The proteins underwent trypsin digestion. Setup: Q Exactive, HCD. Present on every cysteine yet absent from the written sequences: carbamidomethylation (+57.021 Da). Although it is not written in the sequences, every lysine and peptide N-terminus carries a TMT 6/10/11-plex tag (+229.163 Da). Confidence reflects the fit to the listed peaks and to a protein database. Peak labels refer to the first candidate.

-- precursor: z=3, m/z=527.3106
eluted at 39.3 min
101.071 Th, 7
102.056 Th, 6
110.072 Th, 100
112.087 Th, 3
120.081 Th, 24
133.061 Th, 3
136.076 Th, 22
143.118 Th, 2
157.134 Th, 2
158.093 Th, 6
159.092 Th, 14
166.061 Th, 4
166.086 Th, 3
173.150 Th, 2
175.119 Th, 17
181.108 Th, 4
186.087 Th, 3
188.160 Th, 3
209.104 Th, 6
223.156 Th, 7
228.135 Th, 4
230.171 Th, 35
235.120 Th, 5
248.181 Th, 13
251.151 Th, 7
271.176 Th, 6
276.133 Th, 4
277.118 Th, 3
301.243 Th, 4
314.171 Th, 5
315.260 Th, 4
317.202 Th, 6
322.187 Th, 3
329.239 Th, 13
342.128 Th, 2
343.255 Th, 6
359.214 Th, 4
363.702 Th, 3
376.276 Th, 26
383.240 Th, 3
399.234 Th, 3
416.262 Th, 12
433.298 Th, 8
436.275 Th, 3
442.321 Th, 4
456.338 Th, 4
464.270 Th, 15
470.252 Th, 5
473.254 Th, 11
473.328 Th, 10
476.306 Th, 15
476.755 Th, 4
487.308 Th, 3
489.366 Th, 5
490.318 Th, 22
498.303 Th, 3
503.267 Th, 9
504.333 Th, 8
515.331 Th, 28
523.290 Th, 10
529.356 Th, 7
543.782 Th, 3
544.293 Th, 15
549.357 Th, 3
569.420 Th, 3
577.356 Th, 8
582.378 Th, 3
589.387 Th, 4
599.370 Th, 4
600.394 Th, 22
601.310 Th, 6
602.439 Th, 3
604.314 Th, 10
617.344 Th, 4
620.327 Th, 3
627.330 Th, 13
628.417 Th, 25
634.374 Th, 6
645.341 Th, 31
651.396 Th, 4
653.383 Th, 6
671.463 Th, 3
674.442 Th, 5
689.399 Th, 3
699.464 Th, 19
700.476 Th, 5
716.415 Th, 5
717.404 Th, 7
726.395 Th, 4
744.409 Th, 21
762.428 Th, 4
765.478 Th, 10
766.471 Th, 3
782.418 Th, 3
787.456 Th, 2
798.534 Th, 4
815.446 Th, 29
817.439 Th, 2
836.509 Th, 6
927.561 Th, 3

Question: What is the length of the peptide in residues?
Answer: Its length is 13 residues.

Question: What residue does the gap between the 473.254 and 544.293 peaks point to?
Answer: The separation is 71.039, consistent with alanine (A) at residue mass 71.037.

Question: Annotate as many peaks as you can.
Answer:
y1 175.119
y4 416.262
y5 515.331
y6 628.417
y7 765.478
y7++ 383.240
y8 836.509
b1 359.214
b2 473.254
b3 544.293
b4 645.341
b5 744.409
b6 815.446
b7++ 476.755
y1-NH3 158.093
y2-NH3 271.176
y4-NH3 399.234
y5-NH3 498.303
b4-H2O 627.330
b5-H2O 726.395
a4 617.344
a5 716.415
a6 787.456
internal VGA 228.135
internal AHL 322.187
E immonium 102.056
H immonium 110.072
R-NH3 immonium 112.087
tag ion 230.171

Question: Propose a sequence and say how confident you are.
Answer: ENATVAHLVGALR, probability 99%

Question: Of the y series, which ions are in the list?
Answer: y1, y4, y5, y6, y7 and y8.